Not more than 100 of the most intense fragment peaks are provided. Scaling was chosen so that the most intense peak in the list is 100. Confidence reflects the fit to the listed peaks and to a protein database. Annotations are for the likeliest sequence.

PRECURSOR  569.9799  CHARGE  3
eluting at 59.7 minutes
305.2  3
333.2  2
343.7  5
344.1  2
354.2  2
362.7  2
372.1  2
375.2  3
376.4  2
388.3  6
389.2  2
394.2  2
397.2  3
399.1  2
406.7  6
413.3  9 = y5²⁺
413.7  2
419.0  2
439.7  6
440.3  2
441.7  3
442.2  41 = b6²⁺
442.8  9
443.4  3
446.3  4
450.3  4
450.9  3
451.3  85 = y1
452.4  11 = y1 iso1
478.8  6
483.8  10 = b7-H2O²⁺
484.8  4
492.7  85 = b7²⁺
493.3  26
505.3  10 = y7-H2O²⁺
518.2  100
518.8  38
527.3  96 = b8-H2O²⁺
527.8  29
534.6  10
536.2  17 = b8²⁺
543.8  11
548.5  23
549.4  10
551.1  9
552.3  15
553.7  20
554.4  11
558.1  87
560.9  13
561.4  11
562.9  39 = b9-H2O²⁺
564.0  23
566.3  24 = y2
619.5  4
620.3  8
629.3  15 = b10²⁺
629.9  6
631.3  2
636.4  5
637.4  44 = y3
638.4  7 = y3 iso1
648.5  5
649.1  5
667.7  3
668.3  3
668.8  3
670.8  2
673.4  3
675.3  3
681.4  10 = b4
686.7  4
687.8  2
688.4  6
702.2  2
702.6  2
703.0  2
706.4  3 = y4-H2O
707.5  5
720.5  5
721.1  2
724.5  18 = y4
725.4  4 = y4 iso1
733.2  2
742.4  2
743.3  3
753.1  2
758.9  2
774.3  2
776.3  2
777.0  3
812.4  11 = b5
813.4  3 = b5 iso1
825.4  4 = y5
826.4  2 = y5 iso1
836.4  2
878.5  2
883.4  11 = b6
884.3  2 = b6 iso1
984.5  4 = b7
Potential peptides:
  (tmtpro)-AYAAMATSADK(tmtpro) (prob. 99%)
Elemental formula: C62[13C]14H124N14[15N]4O23S | Calculated monoisotopic mass: 1706.9159 Da | Mass error: +1.2 ppm | Protein match: Dihydroxy-acid dehydratase (ilvD, A0A291QDH3) | Measured neutral mass: 1706.918 Da | Order taken from the database: A1-A4

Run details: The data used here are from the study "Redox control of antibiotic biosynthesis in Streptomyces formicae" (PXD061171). The sample analysed here came from Streptomyces formicae. Conditions of this sample: material: whole-cell biomass; medium: SFM agar; time: 5 days growth. The protease used was trypsin. Run on Orbitrap Eclipse, fragmented with CID. Low-resolution MS/MS; allow 0.5 m/z on fragment masses.